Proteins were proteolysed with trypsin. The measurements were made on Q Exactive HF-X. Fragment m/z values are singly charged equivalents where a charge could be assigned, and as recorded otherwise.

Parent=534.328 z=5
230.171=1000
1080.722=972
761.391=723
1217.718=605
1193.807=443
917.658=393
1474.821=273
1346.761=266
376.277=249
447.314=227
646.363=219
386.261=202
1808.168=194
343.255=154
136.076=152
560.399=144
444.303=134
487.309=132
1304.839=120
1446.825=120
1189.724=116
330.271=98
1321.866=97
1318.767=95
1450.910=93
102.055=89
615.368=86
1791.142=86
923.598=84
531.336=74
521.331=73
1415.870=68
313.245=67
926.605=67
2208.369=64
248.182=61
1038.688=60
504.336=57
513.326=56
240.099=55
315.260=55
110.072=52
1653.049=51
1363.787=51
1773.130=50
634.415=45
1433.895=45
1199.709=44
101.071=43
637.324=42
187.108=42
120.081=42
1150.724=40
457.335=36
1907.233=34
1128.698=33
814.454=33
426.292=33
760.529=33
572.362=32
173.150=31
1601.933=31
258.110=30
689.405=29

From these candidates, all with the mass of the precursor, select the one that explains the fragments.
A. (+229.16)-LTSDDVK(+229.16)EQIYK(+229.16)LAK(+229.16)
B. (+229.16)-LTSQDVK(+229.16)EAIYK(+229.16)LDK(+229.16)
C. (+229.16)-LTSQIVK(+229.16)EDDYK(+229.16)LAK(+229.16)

Selected: A, (+229.16)-LTSDDVK(+229.16)EQIYK(+229.16)LAK(+229.16).

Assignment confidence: 99%
Interpreted peaks: 230.171 cleaved tag, 1080.722 y5, 761.391 b5, 1217.718 b7, 1193.807 y6, 917.658 y4, 1474.821 b9, 1346.761 b8, 376.277 y1, 447.314 y2, 646.363 b4, 1808.168 y9, 343.255 b1, 136.076 immonium Y, 560.399 y3, 444.303 b2, 487.309 internal K(+229.16)E, 1304.839 y7-NH3, 1446.825 a9, 1189.724 a7, 1321.866 y7, 1318.767 a8, 1450.910 y8, 102.055 immonium E, 615.368 internal K(+229.16)EQ, 1791.142 y9-NH3, 531.336 b3, 521.331 internal YK(+229.16), 513.326 b3-H2O, 240.099 internal EQ-H2O, 315.260 a1, 634.415 internal IYK(+229.16), 1199.709 b7-H2O, 101.071 immonium Q, 457.335 internal VK(+229.16), 1907.233 y10, 426.292 b2-H2O, 572.362 internal DVK(+229.16), 258.110 internal EQ